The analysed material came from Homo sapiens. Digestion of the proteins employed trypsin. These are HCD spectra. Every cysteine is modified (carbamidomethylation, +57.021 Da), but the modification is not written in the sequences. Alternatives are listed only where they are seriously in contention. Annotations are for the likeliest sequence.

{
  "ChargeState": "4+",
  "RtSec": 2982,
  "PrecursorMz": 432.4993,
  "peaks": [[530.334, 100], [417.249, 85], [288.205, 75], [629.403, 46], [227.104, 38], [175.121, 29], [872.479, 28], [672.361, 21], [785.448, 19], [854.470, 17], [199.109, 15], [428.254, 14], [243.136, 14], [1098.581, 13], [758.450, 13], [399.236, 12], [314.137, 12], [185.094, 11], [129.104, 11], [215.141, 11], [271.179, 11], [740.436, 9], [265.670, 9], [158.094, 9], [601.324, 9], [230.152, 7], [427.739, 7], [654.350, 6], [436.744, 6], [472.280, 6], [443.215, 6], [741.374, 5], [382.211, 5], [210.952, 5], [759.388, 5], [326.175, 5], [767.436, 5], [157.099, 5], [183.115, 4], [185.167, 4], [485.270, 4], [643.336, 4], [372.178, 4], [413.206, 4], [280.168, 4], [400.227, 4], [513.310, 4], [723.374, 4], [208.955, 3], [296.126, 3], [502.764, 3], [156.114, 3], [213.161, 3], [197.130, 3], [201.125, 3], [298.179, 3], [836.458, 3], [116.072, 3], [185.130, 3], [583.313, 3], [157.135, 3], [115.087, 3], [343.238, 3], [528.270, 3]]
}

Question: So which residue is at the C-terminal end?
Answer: Residue: arginine (R).

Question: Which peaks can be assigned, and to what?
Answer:
ion	m/z
y1	175.121
y2	288.205
y3	417.249
y4	530.334
y4^2	265.670
y5	629.403
y6	758.450
y7^2	428.254
b2	230.152
b3	343.238
b4	472.280
b5	601.324
b6	672.361
b7	785.448
b8	872.479
b8^2	436.744
b9^2	485.270
b10	1098.581
y1-17	158.094
y2-17	271.179
y3-18	399.236
y3-17	400.227
y4-17	513.310
y6-18	740.436
b5-18	583.313
b6-18	654.350
b7-18	767.436
b8-18	854.470
b8-18^2	427.739
int. SP-28	157.099
int. AL-28	157.135
int. LS-18	183.115
int. SP	185.094
int. AL	185.130
int. VL-28	185.167
int. PE-28	199.109
int. LS	201.125
int. VL	213.161
int. LE-28	215.141
int. PE	227.104
int. LE	243.136
int. LSP-18	280.168
int. SPE-18	296.126
int. LSP	298.179
int. SPE	314.137
int. PEV	326.175
int. LEE	372.178
int. SPEV	413.206
int. LEEA	443.215

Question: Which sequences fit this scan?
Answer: TKLEEALSPEVLELR
Conf.: 98%

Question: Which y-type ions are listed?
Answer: y1, y2, y3, y4, y5, y6 and y7.

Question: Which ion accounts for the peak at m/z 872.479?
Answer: m/z 872.479 corresponds to b8, i.e. the first 8 residues (TKLEEALS), charge 1+.

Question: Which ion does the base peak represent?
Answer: For m/z 530.334, the assignment is y4: the last 4 residues (LELR), charge 1+.